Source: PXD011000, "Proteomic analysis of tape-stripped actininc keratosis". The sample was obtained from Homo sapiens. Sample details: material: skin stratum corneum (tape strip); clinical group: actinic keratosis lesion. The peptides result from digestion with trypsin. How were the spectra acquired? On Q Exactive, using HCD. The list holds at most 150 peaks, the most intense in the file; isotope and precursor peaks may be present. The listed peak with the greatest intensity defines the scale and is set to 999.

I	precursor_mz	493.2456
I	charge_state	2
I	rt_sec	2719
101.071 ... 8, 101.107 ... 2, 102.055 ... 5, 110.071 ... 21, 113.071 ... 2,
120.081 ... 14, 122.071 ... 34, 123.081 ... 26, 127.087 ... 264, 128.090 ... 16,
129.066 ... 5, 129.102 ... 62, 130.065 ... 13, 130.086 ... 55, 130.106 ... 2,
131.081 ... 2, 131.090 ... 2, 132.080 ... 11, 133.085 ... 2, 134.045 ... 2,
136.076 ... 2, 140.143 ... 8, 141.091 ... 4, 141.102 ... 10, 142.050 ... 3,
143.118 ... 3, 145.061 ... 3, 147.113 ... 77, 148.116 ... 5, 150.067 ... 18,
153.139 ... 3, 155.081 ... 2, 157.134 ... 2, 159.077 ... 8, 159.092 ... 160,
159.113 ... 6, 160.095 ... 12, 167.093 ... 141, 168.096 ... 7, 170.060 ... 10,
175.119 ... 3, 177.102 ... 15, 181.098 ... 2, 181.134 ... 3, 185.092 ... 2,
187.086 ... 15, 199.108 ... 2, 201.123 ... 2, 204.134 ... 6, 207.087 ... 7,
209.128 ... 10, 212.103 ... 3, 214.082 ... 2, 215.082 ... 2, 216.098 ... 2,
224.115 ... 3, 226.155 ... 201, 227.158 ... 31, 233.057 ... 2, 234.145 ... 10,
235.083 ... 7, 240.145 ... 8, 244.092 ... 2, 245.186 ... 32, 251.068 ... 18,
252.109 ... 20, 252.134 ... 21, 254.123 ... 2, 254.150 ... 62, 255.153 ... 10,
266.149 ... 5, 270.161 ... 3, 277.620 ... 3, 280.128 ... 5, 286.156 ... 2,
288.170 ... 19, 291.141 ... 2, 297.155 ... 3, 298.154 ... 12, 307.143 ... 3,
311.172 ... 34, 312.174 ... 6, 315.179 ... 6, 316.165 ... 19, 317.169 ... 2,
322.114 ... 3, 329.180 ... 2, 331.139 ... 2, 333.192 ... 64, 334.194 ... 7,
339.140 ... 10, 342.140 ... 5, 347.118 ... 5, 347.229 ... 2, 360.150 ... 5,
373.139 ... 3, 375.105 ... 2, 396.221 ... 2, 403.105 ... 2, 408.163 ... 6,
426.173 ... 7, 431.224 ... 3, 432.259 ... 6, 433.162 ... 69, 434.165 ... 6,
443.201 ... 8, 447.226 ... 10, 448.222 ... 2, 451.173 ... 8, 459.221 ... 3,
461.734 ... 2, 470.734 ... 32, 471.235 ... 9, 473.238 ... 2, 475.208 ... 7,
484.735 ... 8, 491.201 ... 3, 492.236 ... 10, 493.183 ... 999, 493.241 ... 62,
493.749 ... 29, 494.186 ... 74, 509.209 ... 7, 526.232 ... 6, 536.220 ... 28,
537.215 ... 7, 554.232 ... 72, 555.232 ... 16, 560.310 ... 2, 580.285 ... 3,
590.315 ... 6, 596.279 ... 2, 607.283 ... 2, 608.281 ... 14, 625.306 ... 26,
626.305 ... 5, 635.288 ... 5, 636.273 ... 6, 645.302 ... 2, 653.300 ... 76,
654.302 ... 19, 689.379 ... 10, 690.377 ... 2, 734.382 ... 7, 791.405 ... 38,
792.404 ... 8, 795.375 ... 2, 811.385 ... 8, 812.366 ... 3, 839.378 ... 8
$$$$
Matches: {"[+57.0215]-HGSSQVWK": "55%", "H[+57.0215]GSSQVWK": "30%"}
Precursor neutral mass: 984.477 Da
Identified fragments for the first candidate: 101.071 [Q immonium], 101.107 [K immonium], 110.071 [H immonium], 129.102 [y1-H2O], 130.086 [y1-NH3], 130.106 [y1-H2O isotope], 131.090 [y1-NH3 isotope], 145.061 [int. GS], 147.113 [y1], 148.116 [y1 isotope], 159.092 [W immonium], 160.095 [W immonium isotope], 167.093 [a1], 168.096 [a1 isotope], 216.098 [int. SQ], 224.115 [a2], 252.109 [b2], 277.620 [b5++], 286.156 [int. VW], 315.179 [y2-H2O], 316.165 [y2-NH3], 317.169 [y2-NH3 isotope], 333.192 [y2], 334.194 [y2 isotope], 339.140 [b3], 360.150 [int. GSSQ], 408.163 [b4-H2O], 426.173 [b4], 432.259 [y3], 484.735 [precursor-NH3++], 536.220 [b5-H2O], 554.232 [b5], 555.232 [b5 isotope], 625.306 [a6], 626.305 [a6 isotope], 635.288 [b6-H2O], 636.273 [b6-NH3], 653.300 [b6], 654.302 [b6 isotope], 734.382 [y6], 791.405 [y7], 792.404 [y7 isotope], 811.385 [a7], 839.378 [b7]